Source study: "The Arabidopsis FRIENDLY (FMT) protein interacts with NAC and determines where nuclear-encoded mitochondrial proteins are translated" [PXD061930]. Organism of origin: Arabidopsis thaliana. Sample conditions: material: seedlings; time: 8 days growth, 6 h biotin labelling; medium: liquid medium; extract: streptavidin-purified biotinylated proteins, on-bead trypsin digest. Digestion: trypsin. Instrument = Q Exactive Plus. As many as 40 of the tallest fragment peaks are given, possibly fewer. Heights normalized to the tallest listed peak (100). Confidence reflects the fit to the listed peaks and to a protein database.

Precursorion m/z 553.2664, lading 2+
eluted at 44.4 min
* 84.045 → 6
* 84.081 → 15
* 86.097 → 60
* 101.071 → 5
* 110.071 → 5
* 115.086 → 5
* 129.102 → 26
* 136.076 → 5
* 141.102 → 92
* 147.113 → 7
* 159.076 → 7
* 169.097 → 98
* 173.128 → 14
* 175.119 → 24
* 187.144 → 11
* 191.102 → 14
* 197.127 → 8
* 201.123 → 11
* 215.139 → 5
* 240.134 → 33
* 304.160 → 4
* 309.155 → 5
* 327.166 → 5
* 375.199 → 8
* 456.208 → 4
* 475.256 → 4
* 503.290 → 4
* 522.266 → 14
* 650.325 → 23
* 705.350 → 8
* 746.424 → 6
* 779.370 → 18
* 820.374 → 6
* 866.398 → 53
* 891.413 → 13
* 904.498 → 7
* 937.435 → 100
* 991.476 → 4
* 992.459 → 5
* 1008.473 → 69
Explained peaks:
175.12: y1 +R
304.16: y2 +E
375.20: y3 +A
522.27: y4 +F
650.33: y5 +Q
779.37: y6 +E
866.40: y7 +S
937.44: y8 +A
1008.47: y9 +A
169.10: b2 +PA
240.13: b3 +A
327.17: b4 +S
456.21: b5 +E
309.16: b4-H2O
141.10: a2
159.08: int AS
84.05: immonium E-H2O
101.07: immonium Q
Peptide call: PAASEQFAER [secure, 99%]
Explained intensity: 70% | Precursor neutral mass: 1104.518 Da | Order not fixed by the main ion series: none